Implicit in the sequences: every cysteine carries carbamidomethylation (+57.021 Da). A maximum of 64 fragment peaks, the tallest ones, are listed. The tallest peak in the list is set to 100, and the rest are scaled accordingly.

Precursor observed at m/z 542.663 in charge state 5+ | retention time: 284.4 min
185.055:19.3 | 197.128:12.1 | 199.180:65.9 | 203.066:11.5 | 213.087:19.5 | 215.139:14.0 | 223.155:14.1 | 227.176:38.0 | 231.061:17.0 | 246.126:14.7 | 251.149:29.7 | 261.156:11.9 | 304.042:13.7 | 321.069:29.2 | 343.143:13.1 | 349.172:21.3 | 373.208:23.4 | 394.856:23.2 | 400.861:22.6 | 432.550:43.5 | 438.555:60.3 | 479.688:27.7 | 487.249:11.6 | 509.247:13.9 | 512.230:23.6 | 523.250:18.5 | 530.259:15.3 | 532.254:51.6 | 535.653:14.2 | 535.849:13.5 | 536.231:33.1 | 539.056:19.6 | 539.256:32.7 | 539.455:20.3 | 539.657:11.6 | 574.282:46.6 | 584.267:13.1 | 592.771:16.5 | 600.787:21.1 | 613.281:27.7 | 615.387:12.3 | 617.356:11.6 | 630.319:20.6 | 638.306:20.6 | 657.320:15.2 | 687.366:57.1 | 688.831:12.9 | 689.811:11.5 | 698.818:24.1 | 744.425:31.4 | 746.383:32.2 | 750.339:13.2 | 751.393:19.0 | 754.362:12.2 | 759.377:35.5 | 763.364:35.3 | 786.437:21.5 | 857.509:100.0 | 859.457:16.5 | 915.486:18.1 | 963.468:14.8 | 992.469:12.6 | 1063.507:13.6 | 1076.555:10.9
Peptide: CCINCIHLLPDLHALEHTYSDK, 99%
Elemental formula: C116H181N33O36S3 | Calculated monoisotopic mass: 2708.2509 Da | Cleavages seen: 14 of 21 | Observed mass: 2708.279 Da | Order not shown by the fragments: N4-I6, P10-D11, L15-E16, S20-K22
Peak annotations: 349.172 y3 | 512.230 y4 | 613.281 y5 | 750.339 y6 | 992.469 y8 | 1063.507 y9 | 532.254 y9++ | 600.787 y10++ | 400.861 y10+++ | 657.320 y11++ | 438.555 y11+++ | 763.364 y13++ | 509.247 y13+++ | 630.319 y16+++ | 759.377 y19+++ | 321.069 b2 | 479.688 b7++ | 536.231 b8++ | 592.771 b9++ | 698.818 b11++ | 523.250 y9-H2O++ | 754.362 y13-H2O++ | 584.267 b9-NH3++ | 689.811 b11-H2O++ | 539.056 p-H2O^5 | 539.256 p-NH3^5 | 185.055 int(SD-H2O) | 199.180 int(LL-CO) | 203.066 int(SD) | 213.087 int(PD) | 223.155 int(IH-CO) | 227.176 int(LL) | 251.149 int(IH) | 539.455 p-NH3^5 isotope | 539.657 p-NH3^5 2nd isotope

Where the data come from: Taxon: Homo sapiens. Recorded for this sample: material: cell lysate tryptic digest; method: 1D RP UHPLC-MS/MS, 600 min gradient. Fragmentation = HCD.